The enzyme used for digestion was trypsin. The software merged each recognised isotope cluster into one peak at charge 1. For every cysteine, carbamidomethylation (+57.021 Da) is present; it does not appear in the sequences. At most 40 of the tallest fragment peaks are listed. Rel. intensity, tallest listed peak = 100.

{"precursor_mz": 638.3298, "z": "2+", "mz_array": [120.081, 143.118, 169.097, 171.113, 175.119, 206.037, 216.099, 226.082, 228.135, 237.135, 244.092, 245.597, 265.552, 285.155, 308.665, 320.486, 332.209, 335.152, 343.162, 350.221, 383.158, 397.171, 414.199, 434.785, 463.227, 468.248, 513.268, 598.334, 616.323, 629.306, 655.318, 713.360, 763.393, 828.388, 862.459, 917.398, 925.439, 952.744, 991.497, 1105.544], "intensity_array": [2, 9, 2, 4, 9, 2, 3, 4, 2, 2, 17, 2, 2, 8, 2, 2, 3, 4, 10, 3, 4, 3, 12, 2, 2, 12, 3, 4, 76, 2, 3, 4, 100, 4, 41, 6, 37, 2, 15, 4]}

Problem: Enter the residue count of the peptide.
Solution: A total of 11 residues.

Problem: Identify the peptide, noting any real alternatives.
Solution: GLNEVFPAICR (almost certain, 99%)

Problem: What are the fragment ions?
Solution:
120.081  imm(F)
143.118  a2
169.097  int PA
171.113  b2
175.119  y1
216.099  int NE-CO
226.082  int NE-H2O
228.135  int LN
244.092  int NE
285.155  b3
308.665  y5^2
335.152  y2
343.162  int NEV
397.171  b4-NH3
414.199  b4
513.268  b5
616.323  y5
763.393  y6
862.459  y7
991.497  y8
1105.544  y9

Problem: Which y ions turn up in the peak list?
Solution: y1, y2, y5, y6, y7, y8 and y9.